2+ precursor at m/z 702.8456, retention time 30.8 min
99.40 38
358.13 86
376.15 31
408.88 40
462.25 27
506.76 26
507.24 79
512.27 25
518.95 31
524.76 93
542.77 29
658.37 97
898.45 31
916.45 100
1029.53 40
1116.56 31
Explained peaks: 358.13 = b4-H2O; 376.15 = b4; 462.25 = y4; 506.76 = y9-NH3++; 512.27 = internal PVSLD; 658.37 = y6; 898.45 = y8-H2O; 916.45 = y8; 1029.53 = y9; 1116.56 = y10
Proposed sequence: SSNSIEEPVSLDK
Certainty: 90%
Other possibilities: none
Modifications: none
Calculated mass: 1403.6780 Da
Precursor error: -1.0 ppm
Matched intensity: 61%
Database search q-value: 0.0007
Organism: Xenopus laevis
Precursor neutral mass: 1403.677 Da

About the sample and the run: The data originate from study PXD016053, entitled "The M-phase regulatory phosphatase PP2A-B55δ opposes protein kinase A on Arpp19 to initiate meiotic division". Derived from Xenopus laevis. Digestion was done with trypsin. The data come from Q Exactive Plus.